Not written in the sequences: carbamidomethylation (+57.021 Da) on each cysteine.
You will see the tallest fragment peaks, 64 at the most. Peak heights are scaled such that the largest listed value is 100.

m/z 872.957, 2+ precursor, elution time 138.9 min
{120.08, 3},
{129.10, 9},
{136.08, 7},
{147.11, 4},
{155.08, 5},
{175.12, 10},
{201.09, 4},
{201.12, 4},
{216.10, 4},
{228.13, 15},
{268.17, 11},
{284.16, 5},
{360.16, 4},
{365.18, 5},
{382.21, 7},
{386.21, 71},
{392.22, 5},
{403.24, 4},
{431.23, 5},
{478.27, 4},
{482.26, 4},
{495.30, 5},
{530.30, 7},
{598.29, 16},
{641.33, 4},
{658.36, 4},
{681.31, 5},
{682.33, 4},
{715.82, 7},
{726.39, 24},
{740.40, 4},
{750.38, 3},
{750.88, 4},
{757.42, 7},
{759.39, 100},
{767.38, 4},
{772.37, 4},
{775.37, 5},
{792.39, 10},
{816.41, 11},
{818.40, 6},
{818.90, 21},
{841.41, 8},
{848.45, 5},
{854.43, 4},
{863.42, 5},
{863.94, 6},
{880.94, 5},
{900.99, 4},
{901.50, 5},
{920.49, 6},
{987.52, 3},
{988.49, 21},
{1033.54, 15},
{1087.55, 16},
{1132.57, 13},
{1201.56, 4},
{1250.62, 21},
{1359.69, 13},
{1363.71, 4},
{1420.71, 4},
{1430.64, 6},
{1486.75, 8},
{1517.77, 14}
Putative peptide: INPGLYVFDKPDPNR - 99%
Calculated mass: 1743.8944 Da
Share of listed intensity explained: 69%
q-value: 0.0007
Order taken from the database: P11-D12, P13-N14
Ion assignments: 175.12 [y(1)], 386.21 [y(3)], 598.29 [y(5)], 726.39 [y(6)], 841.41 [y(7)], 988.49 [y(8)], 1087.55 [y(9)], 1250.62 [y(10)], 1363.71 [y(11)], 1420.71 [y(12)], 1517.77 [y(13)], 759.39 [y(13)++], 816.41 [y(14)++], 228.13 [b(2)], 382.21 [b(4)], 495.30 [b(5)], 658.36 [b(6)], 757.42 [b(7)], 1359.69 [b(12)], 750.38 [y(13)-H2O++], 750.88 [y(13)-NH3++], 365.18 [b(4)-NH3], 478.27 [b(5)-NH3], 641.33 [b(6)-NH3], 740.40 [b(7)-NH3], 155.08 [internal PG], 268.17 [internal PGL], 431.23 [internal PGLY], 530.30 [internal PGLYV], 120.08 [immonium F], 136.08 [immonium Y]

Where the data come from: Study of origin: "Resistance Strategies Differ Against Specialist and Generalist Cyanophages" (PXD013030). The peptides come from proteins digested with trypsin. Spectra from Q Exactive, fragmentation method HCD.